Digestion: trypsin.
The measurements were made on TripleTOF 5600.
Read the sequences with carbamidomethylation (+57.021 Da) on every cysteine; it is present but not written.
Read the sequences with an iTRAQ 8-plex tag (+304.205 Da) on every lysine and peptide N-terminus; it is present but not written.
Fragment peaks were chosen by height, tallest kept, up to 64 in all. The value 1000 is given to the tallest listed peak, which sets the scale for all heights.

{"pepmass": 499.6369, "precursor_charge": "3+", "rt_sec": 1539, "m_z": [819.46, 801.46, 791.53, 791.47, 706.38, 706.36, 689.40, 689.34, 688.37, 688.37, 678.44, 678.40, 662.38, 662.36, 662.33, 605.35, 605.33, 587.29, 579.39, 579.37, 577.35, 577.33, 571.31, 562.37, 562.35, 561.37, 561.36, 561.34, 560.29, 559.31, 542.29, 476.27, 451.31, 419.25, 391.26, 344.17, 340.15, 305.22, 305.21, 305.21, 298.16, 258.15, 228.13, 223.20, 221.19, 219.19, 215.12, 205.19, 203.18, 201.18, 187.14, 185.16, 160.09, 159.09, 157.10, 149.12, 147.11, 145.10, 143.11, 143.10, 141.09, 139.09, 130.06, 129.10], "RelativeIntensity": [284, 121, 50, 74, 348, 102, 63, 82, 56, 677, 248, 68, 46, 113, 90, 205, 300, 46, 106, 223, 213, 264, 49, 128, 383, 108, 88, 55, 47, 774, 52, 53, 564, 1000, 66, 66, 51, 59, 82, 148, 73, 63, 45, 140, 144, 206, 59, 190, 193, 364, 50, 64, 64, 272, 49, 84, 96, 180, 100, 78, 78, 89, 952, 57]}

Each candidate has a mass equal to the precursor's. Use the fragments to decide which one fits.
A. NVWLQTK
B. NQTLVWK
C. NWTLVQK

C, that is, NWTLVQK. For the b and y ions, the match counts are 2 for A, 2 for B and 8 for C.

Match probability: 99%
Fragment annotation:
159.09: imm. W
391.26: a1
419.25: b1
451.31: y1
561.36: y2-H2O
562.35: y2-NH3
577.35: a2
579.37: y2
605.33: b2
678.40: a3
678.44: y3
688.37: b3-H2O
689.34: b3-NH3
706.38: b3
791.47: a4
791.53: y4
801.46: b4-H2O
819.46: b4